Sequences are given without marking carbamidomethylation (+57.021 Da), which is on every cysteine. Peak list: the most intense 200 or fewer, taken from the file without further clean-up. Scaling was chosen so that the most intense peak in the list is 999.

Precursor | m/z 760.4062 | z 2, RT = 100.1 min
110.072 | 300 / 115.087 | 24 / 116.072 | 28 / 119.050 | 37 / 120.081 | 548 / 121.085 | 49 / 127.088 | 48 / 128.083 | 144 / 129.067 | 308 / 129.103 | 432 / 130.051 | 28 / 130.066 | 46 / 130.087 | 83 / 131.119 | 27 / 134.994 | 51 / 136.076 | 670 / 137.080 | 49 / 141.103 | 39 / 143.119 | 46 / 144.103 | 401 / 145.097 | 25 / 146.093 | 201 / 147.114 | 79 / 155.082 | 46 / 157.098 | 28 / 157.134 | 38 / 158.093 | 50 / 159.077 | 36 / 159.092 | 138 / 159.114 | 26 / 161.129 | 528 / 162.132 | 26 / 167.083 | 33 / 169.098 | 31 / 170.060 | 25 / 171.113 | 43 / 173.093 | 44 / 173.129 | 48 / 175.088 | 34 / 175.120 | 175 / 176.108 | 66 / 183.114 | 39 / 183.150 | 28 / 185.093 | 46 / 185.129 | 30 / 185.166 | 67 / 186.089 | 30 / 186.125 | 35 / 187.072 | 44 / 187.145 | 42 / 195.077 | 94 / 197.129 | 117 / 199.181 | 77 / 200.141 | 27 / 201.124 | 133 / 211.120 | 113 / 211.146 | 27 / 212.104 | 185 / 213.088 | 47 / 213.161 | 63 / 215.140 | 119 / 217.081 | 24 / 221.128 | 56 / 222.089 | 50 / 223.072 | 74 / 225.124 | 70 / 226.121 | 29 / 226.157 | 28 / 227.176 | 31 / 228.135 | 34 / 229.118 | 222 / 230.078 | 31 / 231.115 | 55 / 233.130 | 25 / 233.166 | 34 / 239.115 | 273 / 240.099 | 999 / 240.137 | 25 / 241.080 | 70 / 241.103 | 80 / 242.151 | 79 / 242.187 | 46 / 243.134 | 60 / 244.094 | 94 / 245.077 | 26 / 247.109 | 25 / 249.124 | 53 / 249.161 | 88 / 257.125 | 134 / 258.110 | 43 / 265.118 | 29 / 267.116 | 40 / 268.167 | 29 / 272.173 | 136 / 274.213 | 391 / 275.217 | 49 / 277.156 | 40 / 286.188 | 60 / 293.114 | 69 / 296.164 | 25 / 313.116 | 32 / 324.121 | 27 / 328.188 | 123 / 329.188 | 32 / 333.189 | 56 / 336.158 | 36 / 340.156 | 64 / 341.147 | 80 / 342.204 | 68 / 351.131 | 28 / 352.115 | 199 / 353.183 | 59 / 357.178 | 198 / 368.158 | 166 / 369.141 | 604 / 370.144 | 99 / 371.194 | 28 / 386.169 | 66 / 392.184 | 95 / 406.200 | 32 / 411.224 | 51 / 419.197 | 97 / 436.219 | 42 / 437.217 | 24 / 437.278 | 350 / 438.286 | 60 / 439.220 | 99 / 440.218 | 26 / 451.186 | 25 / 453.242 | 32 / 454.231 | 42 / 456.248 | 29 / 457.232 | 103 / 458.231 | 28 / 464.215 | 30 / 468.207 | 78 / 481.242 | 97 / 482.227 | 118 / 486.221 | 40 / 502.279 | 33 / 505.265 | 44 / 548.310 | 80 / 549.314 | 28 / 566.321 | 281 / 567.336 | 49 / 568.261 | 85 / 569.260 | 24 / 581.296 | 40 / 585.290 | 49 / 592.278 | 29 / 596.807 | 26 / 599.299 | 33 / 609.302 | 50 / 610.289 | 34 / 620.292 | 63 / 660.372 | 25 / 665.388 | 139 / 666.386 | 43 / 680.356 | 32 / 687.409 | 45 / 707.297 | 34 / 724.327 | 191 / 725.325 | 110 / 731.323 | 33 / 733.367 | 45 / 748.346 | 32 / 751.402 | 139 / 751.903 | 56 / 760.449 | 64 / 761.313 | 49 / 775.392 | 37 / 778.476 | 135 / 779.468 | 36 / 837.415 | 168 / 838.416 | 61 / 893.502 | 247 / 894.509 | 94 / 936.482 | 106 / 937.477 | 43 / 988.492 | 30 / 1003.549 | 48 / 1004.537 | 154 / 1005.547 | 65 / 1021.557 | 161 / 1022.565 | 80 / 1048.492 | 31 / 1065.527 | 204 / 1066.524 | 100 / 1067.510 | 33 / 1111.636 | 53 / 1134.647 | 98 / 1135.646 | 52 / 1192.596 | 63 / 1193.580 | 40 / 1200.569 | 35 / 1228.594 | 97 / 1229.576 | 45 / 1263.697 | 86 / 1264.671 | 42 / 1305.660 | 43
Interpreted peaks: none made
Leading candidate: no peptide assigned

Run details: The study's record names Candidatus Kuenenia stuttgartensis and Candidatus Brocadia sapporoensis. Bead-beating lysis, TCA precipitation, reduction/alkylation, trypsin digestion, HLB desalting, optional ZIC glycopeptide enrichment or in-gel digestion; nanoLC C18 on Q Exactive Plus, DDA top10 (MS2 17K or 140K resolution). Conditions of this sample: material: enrichment culture biomass. Proteolysis was carried out with trypsin. Spectra were acquired by HCD fragmentation.